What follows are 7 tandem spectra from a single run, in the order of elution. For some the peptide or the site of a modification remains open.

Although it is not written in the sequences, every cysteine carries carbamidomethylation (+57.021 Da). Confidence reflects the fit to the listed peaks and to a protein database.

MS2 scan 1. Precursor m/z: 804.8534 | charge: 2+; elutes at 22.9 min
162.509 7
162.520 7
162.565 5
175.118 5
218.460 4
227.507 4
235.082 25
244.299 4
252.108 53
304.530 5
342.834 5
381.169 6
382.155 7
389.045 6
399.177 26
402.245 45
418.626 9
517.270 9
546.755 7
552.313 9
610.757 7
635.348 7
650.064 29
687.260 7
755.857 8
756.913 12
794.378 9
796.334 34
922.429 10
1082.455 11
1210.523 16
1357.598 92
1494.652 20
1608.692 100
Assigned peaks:
175.118: y1
402.245: y3
517.270: y4
794.378: y6
922.429: y7
1082.455: y8
1210.523: y9
1357.598: y10
1494.652: y11
252.108: b2
399.177: b3
687.260: b5
235.082: b2-NH3
381.169: b3-H2O
382.155: b3-NH3
796.334: precursor-NH3++
1608.692: precursor
Call: NHFQCQYNN(+0.98)NIR 0.98

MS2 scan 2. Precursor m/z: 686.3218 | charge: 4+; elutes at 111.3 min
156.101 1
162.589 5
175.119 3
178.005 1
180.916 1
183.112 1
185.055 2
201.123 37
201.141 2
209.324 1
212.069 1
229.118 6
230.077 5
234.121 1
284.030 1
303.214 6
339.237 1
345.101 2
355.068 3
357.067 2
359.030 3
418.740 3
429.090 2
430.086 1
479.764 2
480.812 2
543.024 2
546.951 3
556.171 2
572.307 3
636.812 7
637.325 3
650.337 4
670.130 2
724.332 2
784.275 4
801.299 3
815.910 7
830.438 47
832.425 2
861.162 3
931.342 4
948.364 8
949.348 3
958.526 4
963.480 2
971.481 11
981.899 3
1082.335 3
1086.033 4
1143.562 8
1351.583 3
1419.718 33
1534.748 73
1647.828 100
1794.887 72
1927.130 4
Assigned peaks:
175.119: y1
303.214: y2
830.438: y7
958.526: y8
479.764: y8++
572.307: y10++
1419.718: y12
1534.748: y13
1647.828: y14
1794.887: y15
971.481: y16++
229.118: b2
801.299: b8
948.364: b9
815.910: y14-NH3++
784.275: b8-NH3
931.342: b9-NH3
201.123: a2
230.077: internal DN
345.101: internal DNN(+0.98)
Call: DIDNN(+0.98)GGNFFLDFENAKPTEAEKR 0.60 / DIDNNGGN(+0.98)FFLDFENAKPTEAEKR 0.15 / DIDN(+0.98)NGGNFFLDFENAKPTEAEKR 0.10
The doubt is over which residue is modified.

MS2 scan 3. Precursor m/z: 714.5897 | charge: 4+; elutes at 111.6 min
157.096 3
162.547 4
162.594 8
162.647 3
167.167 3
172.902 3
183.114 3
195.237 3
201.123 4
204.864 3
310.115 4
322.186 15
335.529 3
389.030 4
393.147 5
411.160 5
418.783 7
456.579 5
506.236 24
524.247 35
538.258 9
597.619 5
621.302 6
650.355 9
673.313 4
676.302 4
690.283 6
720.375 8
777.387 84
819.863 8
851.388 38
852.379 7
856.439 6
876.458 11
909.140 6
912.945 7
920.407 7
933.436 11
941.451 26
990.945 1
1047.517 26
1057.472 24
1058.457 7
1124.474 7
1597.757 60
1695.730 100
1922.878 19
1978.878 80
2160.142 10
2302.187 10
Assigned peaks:
322.186: y2
538.258: y4
851.388: y7
819.863: y13++
1695.730: y14
933.436: y16++
1922.878: y17
310.115: b3
411.160: b4
524.247: b5
621.302: b6
720.375: b7
777.387: b8
876.458: b9
1047.517: b12
920.407: y8-H3PO4
1057.472: y9-H3PO4
690.283: y11-NH3++
1597.757: y14-H3PO4
912.945: y17-H3PO4++
941.451: y18-H3PO4++
393.147: b4-H2O
506.236: b5-H2O
157.096: internal VG
Call: N(+0.98)GHTLPVGVGGGLGLEQIHS(+79.97)PSESEFR 0.90

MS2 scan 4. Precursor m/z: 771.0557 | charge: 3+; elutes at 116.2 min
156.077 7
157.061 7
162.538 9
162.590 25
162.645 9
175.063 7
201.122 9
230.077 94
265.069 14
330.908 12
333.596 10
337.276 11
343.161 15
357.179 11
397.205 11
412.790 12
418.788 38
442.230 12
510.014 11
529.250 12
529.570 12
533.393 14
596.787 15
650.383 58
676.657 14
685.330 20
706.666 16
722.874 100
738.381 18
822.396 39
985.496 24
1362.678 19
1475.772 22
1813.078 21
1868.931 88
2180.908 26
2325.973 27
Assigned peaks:
685.330: y5
822.396: y6
1362.678: y11
1475.772: y12
738.381: y12++
230.077: b2
343.161: b3
442.230: b4
596.787: b10++
357.179: internal VEQ
Call: NN(+0.98)LVEQHIQDVVVHYNFNK 0.65 / N(+0.98)NLVEQHIQDVVVHYNFNK 0.25
The doubt is over which residue is modified.

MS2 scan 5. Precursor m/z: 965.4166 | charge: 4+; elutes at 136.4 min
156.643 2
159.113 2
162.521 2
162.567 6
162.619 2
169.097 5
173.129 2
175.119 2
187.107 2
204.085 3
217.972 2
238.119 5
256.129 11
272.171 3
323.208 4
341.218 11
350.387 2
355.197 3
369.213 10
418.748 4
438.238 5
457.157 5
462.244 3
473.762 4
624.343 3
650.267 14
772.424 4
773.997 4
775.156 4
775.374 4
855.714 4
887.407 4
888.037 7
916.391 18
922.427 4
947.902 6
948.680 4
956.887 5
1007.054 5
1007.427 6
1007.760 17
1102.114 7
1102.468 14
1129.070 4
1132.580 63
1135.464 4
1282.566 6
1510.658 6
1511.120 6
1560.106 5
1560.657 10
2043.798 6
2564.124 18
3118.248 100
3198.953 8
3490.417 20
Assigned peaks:
175.119: y1
462.244: y3
775.374: y6
1132.580: y9
888.037: y20+++
3118.248: y24
1102.114: y26+++
3490.417: y28
169.097: b2
256.129: b3
369.213: b4
2564.124: y20-H3PO4
1282.566: y20-H3PO4++
238.119: b3-H2O
438.238: b5-H2O
624.343: b7-H2O
341.218: a4
159.113: internal SV-CO
187.107: internal SV
457.157: internal PEDD
Call: APSISVSVPEDDPYHS(+79.97)DEEYYEHPLFSPEWTR 0.70 / APSISVSVPEDDPYHSDEEYY(+79.97)EHPLFSPEWTR 0.05 / APSISVSVPEDDPYHSDEEY(+79.97)YEHPLFSPEWTR 0.05
The doubt is over which residue is modified.

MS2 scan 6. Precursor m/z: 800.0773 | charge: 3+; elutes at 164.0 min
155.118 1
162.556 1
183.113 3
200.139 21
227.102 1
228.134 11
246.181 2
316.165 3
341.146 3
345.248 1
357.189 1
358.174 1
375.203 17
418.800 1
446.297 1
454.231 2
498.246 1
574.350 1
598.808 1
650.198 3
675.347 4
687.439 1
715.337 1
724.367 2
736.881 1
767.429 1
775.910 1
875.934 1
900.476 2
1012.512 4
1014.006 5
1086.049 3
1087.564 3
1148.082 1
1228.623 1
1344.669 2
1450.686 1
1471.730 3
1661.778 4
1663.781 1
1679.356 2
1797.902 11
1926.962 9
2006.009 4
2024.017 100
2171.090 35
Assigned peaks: no assignments
Call: unidentified

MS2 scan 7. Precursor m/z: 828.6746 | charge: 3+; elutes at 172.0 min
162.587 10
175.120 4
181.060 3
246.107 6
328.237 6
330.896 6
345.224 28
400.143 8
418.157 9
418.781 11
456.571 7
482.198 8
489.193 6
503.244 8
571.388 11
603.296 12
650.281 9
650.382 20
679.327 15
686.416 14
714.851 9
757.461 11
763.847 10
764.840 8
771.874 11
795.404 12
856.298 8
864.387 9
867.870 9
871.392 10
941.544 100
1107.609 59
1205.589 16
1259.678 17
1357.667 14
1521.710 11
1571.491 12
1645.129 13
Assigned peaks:
175.120: y1
345.224: y3
571.388: y5
686.416: y6
757.461: y7
941.544: y9
1205.589: y11
603.296: y11++
418.157: b5
1107.609: y11-H3PO4
763.847: y14-H2O++
864.387: y16-H3PO4++
400.143: b5-H2O
246.107: internal SSA
Call: GDSSAIAGS(+79.97)NAST(+79.97)PS(+79.97)PSADLLGLR 0.30 / GDSSAIAGS(+79.97)NAS(+79.97)TPS(+79.97)PSADLLGLR 0.20 / GDSSAIAGSNAS(+79.97)T(+79.97)PS(+79.97)PSADLLGLR 0.10 / GDSS(+79.97)AIAGS(+79.97)NASTPS(+79.97)PSADLLGLR 0.05
The doubt is over which residue is modified.

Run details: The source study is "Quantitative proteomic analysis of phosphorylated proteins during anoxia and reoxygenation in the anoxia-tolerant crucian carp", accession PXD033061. Biological source: Carassius carassius. The study asks how protein phosphorylation in the brain and liver of the anoxia-tolerant crucian carp changes during anoxia and reoxygenation. Fish were kept 5 days in normoxia, 5 days in anoxia, or 5 days in anoxia followed by 1 day of reoxygenation, and phosphopeptides were quantified label-free. This deposit holds only brain runs. Conditions of this sample: material: brain; extract: phosphopeptides (TiO2 enrichment). Proteins were digested with trypsin. The instrument was Q Exactive.